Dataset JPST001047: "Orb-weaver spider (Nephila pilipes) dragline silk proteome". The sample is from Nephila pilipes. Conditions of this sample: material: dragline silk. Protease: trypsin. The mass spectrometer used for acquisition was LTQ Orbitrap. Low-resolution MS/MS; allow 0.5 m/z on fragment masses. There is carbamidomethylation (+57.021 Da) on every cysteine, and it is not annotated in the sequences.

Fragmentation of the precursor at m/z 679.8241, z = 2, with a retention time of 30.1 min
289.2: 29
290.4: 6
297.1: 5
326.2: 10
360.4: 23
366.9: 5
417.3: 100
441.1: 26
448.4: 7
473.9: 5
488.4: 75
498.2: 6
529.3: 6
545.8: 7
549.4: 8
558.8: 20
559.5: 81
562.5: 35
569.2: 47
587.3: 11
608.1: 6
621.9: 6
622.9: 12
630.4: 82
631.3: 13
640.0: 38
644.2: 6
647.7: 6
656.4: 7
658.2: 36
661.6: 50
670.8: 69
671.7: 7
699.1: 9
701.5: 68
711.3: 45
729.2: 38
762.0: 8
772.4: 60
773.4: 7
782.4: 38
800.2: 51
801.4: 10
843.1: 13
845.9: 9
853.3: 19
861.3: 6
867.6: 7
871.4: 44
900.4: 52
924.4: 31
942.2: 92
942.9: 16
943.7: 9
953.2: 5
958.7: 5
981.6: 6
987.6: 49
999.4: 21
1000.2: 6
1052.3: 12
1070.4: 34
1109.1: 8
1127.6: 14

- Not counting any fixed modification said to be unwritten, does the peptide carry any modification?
  Nope.

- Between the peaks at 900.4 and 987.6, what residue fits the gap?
  Taking the difference yields 87.2, in agreement with serine (S), residue mass 87.0.

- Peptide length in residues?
  Peptide length = 18 residues.

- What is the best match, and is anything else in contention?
  GGEGASGAAAAAAGAGGR
Estimated confidence: very strong

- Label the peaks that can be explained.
  289.2 is y3, 360.4 is y4, 417.3 is y5, 441.1 is b6-H2O, 488.4 is y6, 498.2 is b7-H2O, 549.4 is y15-H2O²⁺, 559.5 is y7, 569.2 is b8-H2O, 587.3 is b8, 622.9 is y16²⁺, 630.4 is y8, 631.3 is y8 13C, 658.2 is b9, 670.8 is precursor-H2O²⁺, 701.5 is y9, 711.3 is b10-H2O, 729.2 is b10, 772.4 is y10, 773.4 is y10 13C, 782.4 is b11-H2O, 800.2 is b11, 853.3 is b12-H2O, 871.4 is b12, 900.4 is y12, 924.4 is b13-H2O, 981.6 is b14-H2O, 987.6 is y13, 999.4 is b14, 1070.4 is b15, 1127.6 is b16

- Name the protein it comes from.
  Major ampullate spidroin 3C variant 1 (MaSp3C1, A0A8X6USJ2), residues 588 to 605.

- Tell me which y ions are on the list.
  y3, y4, y5, y6, y7, y8, y9, y10, y12, y13 and y16.